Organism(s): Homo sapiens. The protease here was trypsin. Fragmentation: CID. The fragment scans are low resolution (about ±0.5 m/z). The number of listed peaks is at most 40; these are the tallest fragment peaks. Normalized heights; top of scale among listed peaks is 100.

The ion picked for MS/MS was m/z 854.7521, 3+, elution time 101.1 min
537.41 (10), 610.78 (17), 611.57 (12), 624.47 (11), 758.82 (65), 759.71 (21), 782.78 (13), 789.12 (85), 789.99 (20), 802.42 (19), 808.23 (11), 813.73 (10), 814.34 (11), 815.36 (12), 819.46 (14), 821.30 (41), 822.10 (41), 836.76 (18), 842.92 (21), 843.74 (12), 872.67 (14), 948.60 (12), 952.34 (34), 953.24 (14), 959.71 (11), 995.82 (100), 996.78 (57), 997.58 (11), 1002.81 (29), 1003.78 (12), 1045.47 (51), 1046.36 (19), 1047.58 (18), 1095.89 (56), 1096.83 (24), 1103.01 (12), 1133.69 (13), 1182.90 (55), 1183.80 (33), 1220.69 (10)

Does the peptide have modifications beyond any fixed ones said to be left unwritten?
Yes. On the peptide: propionamide on C3, carbamidomethylation on C7 and carbamidomethylation on C17.

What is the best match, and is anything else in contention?
TPC(pam)TVSC(cam)NIPVVSGKEC(cam)EEIIR 0.85

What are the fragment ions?
995.82: y_17++
789.12: y_20+++
758.82: y_13++
1095.89: y_19++
1182.90: y_20++
1045.47: y_18++
821.30: y_21+++
952.34: y_16++ or b_17++
802.42: b_7-H2O or y_6-NH3
819.46: y_6
1133.69: y_9
815.36: y_14++ or y_21-H2O+++
948.60: y_7
808.23: b_15++
1220.69: y_10

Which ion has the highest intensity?
For m/z 995.82, the assignment is y_17++: the last 17 residues (SCNIPVVSGKECEEIIR), charge 2+.